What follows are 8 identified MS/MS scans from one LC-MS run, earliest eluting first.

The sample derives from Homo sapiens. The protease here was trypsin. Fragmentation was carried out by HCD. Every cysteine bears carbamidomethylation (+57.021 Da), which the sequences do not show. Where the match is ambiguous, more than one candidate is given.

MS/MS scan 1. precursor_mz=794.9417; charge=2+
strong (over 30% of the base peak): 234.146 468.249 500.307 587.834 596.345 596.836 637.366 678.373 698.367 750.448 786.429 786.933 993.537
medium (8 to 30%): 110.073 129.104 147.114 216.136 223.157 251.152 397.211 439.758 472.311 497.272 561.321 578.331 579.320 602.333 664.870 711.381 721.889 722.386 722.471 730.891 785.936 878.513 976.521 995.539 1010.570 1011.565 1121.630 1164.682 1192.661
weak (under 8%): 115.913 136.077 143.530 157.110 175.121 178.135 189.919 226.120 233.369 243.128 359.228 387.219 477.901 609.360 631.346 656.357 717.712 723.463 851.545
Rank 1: RMVLHIQDKAYSK (99%)
Chemical formula: C70H117N21O19S | Calculated mass: 1587.8555 Da | Protein match: tRNA wybutosine-synthesizing protein 5 (TYW5, A2RUC4) | Position in protein: 300-312 | Precursor neutral mass: 1587.869 Da
Fragment assignments: 110.07: H immonium; 129.10: y1-H2O; 136.08: Y immonium; 147.11: y1; 216.14: y2-H2O; 223.16: int. LH-CO; 234.15: y2; 251.15: int. LH; 359.23: a3; 387.22: b3; 397.21: y3; 439.76: b7²⁺; 468.25: y4; 472.31: a4; 497.27: b8²⁺; 500.31: b4; 561.32: b9²⁺; 578.33: y5-H2O; 579.32: y5-NH3; 587.83: b10-H2O²⁺; 596.35: y5; 596.84: b10²⁺; 637.37: b5; 678.37: b11²⁺; 721.89: b12²⁺; 722.39: b12²⁺+i; 750.45: b6; 785.94: parent-H2O²⁺; 786.43: parent-NH3²⁺; 786.93: parent-NH3²⁺+i; 878.51: b7; 976.52: b8-NH3; 993.54: b8; 1121.63: b9; 1164.68: a10; 1192.66: b10

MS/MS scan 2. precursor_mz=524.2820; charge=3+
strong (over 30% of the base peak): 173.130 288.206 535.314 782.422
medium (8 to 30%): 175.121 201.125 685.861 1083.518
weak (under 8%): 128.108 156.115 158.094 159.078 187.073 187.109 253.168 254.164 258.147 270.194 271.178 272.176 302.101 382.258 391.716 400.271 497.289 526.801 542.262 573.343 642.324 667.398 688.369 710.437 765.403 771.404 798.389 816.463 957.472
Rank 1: SLGEDPRKDVADIR (99%)
Chemical formula: C65H111N21O24 | Calculated mass: 1569.8111 Da | Protein match: tRNA wybutosine-synthesizing protein 5 (TYW5, A2RUC4) | Position in protein: 109-122 | Precursor neutral mass: 1569.824 Da
Fragment assignments: 158.09: y1-NH3; 159.08: int. GE-CO; 173.13: a2; 175.12: y1; 187.07: int. GE; 201.13: b2; 254.16: int. PR; 258.15: b3; 270.19: y2-H2O; 271.18: y2-NH3; 288.21: y2; 302.10: int. GED; 382.26: int. PRK; 497.29: int. DPRK; 526.80: y9-NH3²⁺; 535.31: y9²⁺; 573.34: y5; 642.32: b12²⁺; 667.40: int. PRKDVA; 685.86: y12²⁺; 688.37: y6; 816.46: y7

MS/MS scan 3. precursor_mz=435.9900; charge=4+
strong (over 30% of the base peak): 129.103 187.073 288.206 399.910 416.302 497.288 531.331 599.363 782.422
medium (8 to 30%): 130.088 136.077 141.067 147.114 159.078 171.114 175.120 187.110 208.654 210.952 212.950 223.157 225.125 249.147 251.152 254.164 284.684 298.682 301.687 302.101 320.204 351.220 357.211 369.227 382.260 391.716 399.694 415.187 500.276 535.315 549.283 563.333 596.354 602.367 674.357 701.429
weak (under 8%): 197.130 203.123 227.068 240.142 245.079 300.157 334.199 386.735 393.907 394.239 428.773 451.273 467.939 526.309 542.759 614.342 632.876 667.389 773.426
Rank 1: [Acetyl]-SLGEDPRKDVADIRK (99%)
Chemical formula: C73H125N23O26 | Calculated mass: 1739.9166 Da | Protein match: tRNA wybutosine-synthesizing protein 5 (TYW5, A2RUC4) | Position in protein: 109-123 | Precursor neutral mass: 1739.931 Da
Fragment assignments: 129.10: y1-H2O; 130.09: y1-NH3; 147.11: y1; 208.65: y3²⁺; 225.13: b2-H2O; 300.16: b3; 301.69: y5²⁺; 302.10: int. GED; 351.22: y6²⁺; 382.26: int. PRK; 399.91: y10³⁺; 415.19: int. LGED; 416.30: y3; 497.29: int. DPRK; 500.28: y13³⁺; 531.33: y4; 596.35: int. PRKDV; 599.36: y10²⁺; 602.37: y5

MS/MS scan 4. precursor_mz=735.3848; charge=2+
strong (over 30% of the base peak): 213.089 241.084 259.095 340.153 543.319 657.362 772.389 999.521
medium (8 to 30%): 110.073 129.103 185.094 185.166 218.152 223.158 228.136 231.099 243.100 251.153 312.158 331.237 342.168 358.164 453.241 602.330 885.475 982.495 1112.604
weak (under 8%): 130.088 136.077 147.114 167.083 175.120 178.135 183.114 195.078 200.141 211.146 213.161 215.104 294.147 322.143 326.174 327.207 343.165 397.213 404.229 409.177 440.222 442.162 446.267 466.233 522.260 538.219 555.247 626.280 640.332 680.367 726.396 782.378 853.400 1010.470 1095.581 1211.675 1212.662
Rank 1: [Acetyl]-SEVLNIDNPDLAK (99%)
Chemical formula: C63H104N16O24 | Calculated mass: 1468.7409 Da | Protein match: tRNA wybutosine-synthesizing protein 5 (TYW5, A2RUC4) | Position in protein: 195-207 | Precursor neutral mass: 1468.755 Da
Fragment assignments: 129.10: y1-H2O; 130.09: y1-NH3; 147.11: y1; 185.09: int. PD-CO; 185.17: int. VL-CO; 200.14: y2-H2O; 213.09: int. PD; 213.16: int. VL; 218.15: y2; 228.14: int. LN; 231.10: a2; 241.08: b2-H2O; 259.10: b2; 326.17: int. PDL; 327.21: int. VLN; 331.24: y3; 340.15: b3-H2O; 343.17: int. NID; 358.16: b3; 397.21: int. PDLA; 442.16: int. DNPD; 446.27: y4; 453.24: b4-H2O; 543.32: y5; 640.33: y6-NH3; 657.36: y6; 680.37: b6-H2O; 772.39: y7; 885.48: y8; 982.50: y9-NH3; 999.52: y9; 1095.58: y10-NH3; 1112.60: y10; 1211.68: y11

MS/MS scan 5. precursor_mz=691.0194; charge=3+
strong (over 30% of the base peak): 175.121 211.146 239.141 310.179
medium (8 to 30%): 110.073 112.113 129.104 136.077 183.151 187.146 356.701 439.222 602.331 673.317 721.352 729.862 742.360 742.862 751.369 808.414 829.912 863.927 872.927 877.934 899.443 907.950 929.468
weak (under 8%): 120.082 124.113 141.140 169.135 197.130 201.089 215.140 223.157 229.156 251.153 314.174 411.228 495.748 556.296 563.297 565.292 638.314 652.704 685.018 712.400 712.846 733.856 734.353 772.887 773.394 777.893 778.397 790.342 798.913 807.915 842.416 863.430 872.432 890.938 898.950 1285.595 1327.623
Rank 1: [Acetyl]-TLAELPEEYRDFYARR (90%)
Chemical formula: C93H139N25O29 | Calculated mass: 2070.0171 Da | Protein match: tRNA wybutosine-synthesizing protein 5 (TYW5, A2RUC4) | Position in protein: 285-300 | Precursor neutral mass: 2070.036 Da
Fragment assignments: 120.08: F immonium; 136.08: Y immonium; 175.12: y1; 183.15: int. LP-CO; 201.09: int. AE; 211.15: int. LP; 229.16: a2; 239.14: b2-H2O; 310.18: b3-H2O; 314.17: int. LAE; 356.70: y5²⁺; 411.23: int. AELP; 439.22: b4-H2O; 565.29: y8-NH3²⁺; 638.31: y9²⁺; 685.02: parent-H2O³⁺; 712.40: y5; 742.36: y11-H2O²⁺; 742.86: y11-NH3²⁺; 751.37: y11²⁺; 778.40: b7-H2O; 790.34: int. PEEYRD; 798.91: y12-H2O²⁺; 807.92: y12²⁺; 808.41: y12²⁺+i; 863.43: y13-H2O²⁺; 863.93: y13-NH3²⁺; 872.43: y13²⁺; 872.93: y13²⁺+i; 898.95: y14-H2O²⁺; 899.44: y14-NH3²⁺; 907.95: y14²⁺

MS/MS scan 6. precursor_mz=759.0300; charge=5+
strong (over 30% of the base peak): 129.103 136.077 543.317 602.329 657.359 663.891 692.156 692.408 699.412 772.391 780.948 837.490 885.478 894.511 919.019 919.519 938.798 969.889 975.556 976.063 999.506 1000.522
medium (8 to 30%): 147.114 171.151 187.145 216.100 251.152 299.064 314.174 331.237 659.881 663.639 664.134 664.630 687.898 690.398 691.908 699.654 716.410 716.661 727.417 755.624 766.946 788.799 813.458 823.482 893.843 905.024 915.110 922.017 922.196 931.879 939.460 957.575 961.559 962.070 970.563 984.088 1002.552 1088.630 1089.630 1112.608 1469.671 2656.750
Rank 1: KRVVLFSPRDAQYLYLKGTKSEVLNIDNPDLAK (90%)
Chemical formula: C172H280N46O50 | Calculated mass: 3790.0781 Da | Protein match: tRNA wybutosine-synthesizing protein 5 (TYW5, A2RUC4) | Position in protein: 175-207 | Precursor neutral mass: 3790.114 Da
Fragment assignments: 129.10: y1-H2O; 136.08: Y immonium; 147.11: y1; 331.24: y3; 543.32: y5; 657.36: y6; 690.40: b12-H2O²⁺; 699.41: b12²⁺; 755.62: parent-NH3⁵⁺; 772.39: y7; 780.95: b13²⁺; 788.80: b20³⁺; 837.49: b14²⁺; 885.48: y8; 893.84: b23³⁺; 919.02: b15²⁺; 919.52: b15²⁺+i; 975.56: b16²⁺; 976.06: b16²⁺+i; 999.51: y9; 1112.61: y10

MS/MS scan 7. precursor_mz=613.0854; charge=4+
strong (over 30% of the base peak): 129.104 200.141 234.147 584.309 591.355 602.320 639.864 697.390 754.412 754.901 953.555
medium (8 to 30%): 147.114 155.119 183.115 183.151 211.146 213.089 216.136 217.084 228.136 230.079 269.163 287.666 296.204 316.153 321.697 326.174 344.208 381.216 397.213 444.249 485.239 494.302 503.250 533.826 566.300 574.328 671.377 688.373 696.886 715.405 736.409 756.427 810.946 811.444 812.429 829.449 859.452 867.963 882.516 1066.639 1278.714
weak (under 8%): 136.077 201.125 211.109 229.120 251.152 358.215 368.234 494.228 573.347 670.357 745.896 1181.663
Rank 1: GTKSEVLNIDNPDLAKYPLFSK (99%)
Chemical formula: C111H177N27O35 | Calculated mass: 2448.2900 Da | Protein match: tRNA wybutosine-synthesizing protein 5 (TYW5, A2RUC4) | Position in protein: 192-213 | Precursor neutral mass: 2448.312 Da
Fragment assignments: 129.10: y1-H2O; 136.08: Y immonium; 147.11: y1; 183.15: int. PL-CO; 200.14: int. AK; 201.13: int. EV-CO; 211.11: int. EV-H2O; 211.15: int. PL; 213.09: int. PD; 216.14: y2-H2O; 217.08: int. SE; 228.14: int. LN; 229.12: int. EV; 230.08: int. DN; 234.15: y2; 269.16: b3-H2O; 287.67: y5-NH3²⁺; 316.15: int. SEV; 326.17: int. PDL; 358.22: int. PLF; 381.22: y3; 397.21: int. PDLA; 444.25: int. KSEV; 485.24: b5-H2O; 494.30: y4; 503.25: b5; 533.83: y9²⁺; 573.35: y5-H2O; 574.33: y5-NH3; 584.31: b6-H2O; 591.36: y5; 602.32: b6; 639.86: y11²⁺; 688.37: y12-NH3²⁺; 696.89: y12²⁺; 697.39: b7-H2O; 715.41: b7; 736.41: y6-H2O; 810.95: y14²⁺; 811.44: b8-H2O; 812.43: b8-NH3; 829.45: b8; 859.45: y15-NH3²⁺; 867.96: y15²⁺; 882.52: y7; 953.56: y8; 1066.64: y9; 1181.66: y10; 1278.71: y11

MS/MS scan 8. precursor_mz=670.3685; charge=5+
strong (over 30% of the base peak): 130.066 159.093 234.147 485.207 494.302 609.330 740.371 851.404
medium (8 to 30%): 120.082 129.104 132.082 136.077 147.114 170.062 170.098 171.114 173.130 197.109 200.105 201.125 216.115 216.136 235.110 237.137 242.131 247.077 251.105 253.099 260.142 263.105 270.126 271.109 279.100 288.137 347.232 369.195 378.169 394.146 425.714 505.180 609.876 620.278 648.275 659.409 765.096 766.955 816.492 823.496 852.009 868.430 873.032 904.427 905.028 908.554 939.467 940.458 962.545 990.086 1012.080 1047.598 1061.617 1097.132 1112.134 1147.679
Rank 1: WTVDYLSQVGGKKEVKIHVAAVAQMDFISK (90%)
Chemical formula: C153H243N39O43S | Calculated mass: 3346.7748 Da | Protein match: tRNA wybutosine-synthesizing protein 5 (TYW5, A2RUC4) | Position in protein: 44-73 | Precursor neutral mass: 3346.806 Da
Fragment assignments: 120.08: F immonium; 129.10: y1-H2O; 136.08: Y immonium; 147.11: y1; 159.09: W immonium; 171.11: int. VA; 173.13: int. TV-CO; 200.11: int. AQ; 201.13: int. TV; 216.14: y2-H2O; 234.15: y2; 235.11: int. DF-CO; 237.14: int. HV; 247.08: int. MD; 251.11: int. DY-CO; 260.14: a2; 263.11: int. DF; 270.13: b2-H2O; 279.10: int. DY; 288.14: b2; 347.23: y3; 369.20: b3-H2O; 378.17: int. VDY; 394.15: int. MDF; 425.71: y7-H2O²⁺; 494.30: y4; 609.33: y5; 740.37: y6; 851.40: y7-NH3; 868.43: y7; 939.47: y8